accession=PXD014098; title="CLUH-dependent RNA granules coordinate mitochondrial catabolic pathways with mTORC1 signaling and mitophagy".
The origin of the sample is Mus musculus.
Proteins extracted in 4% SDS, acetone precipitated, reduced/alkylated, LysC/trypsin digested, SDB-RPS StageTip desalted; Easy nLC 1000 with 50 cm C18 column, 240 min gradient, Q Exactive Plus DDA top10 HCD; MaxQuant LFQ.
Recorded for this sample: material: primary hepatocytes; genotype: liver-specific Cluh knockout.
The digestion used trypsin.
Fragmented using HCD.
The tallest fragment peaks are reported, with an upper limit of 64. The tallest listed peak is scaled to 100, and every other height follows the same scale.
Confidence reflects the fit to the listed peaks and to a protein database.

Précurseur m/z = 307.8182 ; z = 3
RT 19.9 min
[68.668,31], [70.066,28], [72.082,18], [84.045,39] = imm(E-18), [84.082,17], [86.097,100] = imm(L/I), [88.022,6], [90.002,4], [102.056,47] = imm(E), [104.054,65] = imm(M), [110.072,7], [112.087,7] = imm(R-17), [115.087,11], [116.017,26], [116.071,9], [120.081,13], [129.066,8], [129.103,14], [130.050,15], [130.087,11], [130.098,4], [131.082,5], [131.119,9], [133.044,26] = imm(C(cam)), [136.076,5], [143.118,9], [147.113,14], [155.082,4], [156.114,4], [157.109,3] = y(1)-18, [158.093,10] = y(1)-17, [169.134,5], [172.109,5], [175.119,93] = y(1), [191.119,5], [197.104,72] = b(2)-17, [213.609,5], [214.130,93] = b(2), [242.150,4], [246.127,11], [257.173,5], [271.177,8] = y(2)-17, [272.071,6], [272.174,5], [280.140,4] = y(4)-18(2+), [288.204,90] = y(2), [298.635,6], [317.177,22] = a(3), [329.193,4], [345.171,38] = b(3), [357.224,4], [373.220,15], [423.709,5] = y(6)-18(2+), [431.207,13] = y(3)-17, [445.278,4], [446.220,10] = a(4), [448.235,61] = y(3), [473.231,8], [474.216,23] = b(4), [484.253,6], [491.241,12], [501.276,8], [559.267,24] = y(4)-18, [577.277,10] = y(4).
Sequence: GRMEC[+57.0215]IR
Certainty: 0.98
Modified residues: carbamidomethylation on C5
Elemental formula: C35H64N14O11S2
Bonds covered: 5 of 6
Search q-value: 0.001
Order not shown by the fragments: G1-R2